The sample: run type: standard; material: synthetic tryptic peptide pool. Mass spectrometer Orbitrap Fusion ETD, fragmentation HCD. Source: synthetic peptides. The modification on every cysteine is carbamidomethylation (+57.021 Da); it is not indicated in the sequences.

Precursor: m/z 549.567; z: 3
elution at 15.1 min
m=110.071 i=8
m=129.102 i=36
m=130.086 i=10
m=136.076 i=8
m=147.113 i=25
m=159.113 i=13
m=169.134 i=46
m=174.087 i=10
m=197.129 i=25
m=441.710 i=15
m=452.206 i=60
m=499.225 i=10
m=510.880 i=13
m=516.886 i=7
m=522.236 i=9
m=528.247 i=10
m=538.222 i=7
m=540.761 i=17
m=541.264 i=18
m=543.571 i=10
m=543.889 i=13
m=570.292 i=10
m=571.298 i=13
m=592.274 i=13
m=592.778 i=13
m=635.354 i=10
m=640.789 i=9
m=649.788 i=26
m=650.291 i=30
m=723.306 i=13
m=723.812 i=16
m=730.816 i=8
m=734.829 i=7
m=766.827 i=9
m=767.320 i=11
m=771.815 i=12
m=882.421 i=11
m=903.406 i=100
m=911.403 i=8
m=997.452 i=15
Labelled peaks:
* 147.113 = y1 +K
* 635.354 = y5
* 882.421 = y7 +SC
* 441.710 = y7^2+
* 997.452 = y8 +D
* 499.225 = y8^2+
* 592.274 = y10^2+ +SV
* 649.788 = y11^2+ +D
* 723.306 = y12^2+ +M[Oxidation]
* 766.827 = y13^2+ +S
* 129.102 = y1-H2O
* 130.086 = y1-NH3
* 640.789 = y11-H2O^2+
* 734.829 = y13-CH4SO^2+
* 174.087 = a2
* 543.889 = p-NH3^3+
* 592.778 = y10^2+ isotope
* 650.291 = y11^2+ isotope
* 723.812 = y12^2+ isotope
* 767.320 = y13^2+ isotope
Peptide matches:
1. NSM[Oxidation]DSVDSCCSLKK [99%]
Mods: oxidation on M3
Explained intensity: 43%
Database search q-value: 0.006